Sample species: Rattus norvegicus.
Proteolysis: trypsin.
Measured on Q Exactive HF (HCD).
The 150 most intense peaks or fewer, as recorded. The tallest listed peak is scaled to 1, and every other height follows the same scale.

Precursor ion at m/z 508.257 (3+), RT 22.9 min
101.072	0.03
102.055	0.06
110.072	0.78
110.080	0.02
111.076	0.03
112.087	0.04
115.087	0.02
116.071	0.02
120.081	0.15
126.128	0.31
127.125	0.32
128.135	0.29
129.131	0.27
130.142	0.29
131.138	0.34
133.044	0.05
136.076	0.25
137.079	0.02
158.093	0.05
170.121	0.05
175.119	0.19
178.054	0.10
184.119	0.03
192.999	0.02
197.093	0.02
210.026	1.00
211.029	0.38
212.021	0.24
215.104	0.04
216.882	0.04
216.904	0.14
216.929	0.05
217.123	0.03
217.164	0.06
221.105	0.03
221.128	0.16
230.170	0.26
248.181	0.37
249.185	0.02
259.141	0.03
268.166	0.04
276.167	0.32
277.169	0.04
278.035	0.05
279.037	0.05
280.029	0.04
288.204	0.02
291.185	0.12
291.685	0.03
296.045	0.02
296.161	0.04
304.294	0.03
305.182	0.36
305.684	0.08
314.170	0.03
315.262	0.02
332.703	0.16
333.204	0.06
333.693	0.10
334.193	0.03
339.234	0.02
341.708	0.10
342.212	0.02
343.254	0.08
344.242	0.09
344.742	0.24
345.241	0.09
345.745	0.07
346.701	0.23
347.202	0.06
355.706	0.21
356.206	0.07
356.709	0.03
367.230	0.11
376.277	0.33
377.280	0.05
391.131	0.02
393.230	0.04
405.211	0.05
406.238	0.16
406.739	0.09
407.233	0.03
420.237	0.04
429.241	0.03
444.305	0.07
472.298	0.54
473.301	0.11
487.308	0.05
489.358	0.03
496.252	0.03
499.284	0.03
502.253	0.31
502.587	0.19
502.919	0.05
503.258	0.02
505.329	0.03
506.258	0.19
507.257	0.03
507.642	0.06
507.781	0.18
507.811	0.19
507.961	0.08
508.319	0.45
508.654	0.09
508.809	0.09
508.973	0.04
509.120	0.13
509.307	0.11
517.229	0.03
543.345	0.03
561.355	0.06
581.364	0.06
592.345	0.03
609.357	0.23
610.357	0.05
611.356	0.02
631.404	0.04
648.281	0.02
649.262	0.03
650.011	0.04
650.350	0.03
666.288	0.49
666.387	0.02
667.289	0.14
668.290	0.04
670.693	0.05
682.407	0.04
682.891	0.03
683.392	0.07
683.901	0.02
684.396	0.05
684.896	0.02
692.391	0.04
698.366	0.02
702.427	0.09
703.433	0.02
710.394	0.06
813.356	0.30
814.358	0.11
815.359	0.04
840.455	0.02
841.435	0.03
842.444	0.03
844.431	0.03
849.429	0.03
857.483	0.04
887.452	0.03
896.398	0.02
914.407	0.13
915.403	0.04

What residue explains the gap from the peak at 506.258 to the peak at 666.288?
The spacing comes out at 160.030. That corresponds to cysteine (C) with carbamidomethylation, residue mass 160.031.

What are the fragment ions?
102.055 (immonium E), 110.072 (immonium H), 111.076 (immonium H isotope), 112.087 (immonium R-NH3), 120.081 (immonium F), 126.128 (reporter ion), 127.125 (reporter ion), 128.135 (reporter ion), 129.131 (reporter ion), 130.142 (reporter ion), 131.138 (reporter ion), 133.044 (immonium C(cam)), 158.093 (y1-NH3+), 175.119 (y1+), 230.170 (tag ion), 259.141 (y2-NH3+), 276.167 (y2+), 277.169 (y2+ isotope), 305.182 (b3++), 305.684 (b3++ isotope), 315.262 (a1+), 343.254 (b1+), 346.701 (b4-H2O++), 347.202 (b4-H2O++ isotope), 355.706 (b4++), 356.206 (b4++ isotope), 356.709 (b4++ 2nd isotope), 391.131 (internal-C(+57.02)TE), 405.211 (y3+), 420.237 (b5-H2O++), 429.241 (b5++), 444.305 (a2+), 472.298 (b2+), 473.301 (b2+ isotope), 502.253 (precursor-H2O+++), 502.587 (precursor-H2O+++ isotope), 502.919 (precursor-H2O+++ 2nd isotope), 503.258 (precursor-H2O+++ 3rd isotope), 506.258 (y4+), 507.257 (y4+ isotope), 517.229 (y8-H2O++), 581.364 (a3+), 609.357 (b3+), 610.357 (b3+ isotope), 611.356 (b3+ 2nd isotope), 648.281 (y5-H2O+), 649.262 (y5-NH3+), 666.288 (y5+), 667.289 (y5+ isotope), 668.290 (y5+ 2nd isotope), 692.391 (b4-H2O+), 813.356 (y6+), 814.358 (y6+ isotope), 815.359 (y6+ 2nd isotope), 896.398 (y7-H2O+), 914.407 (y7+), 915.403 (y7+ isotope)

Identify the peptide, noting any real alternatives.
(+229.16)-LEHTFC(+57.02)TETR (very high)

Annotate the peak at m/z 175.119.
The identity of the m/z 175.119 peak is y1+: the last residue (R), charge 1+.

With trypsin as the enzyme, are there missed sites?
No missed sites.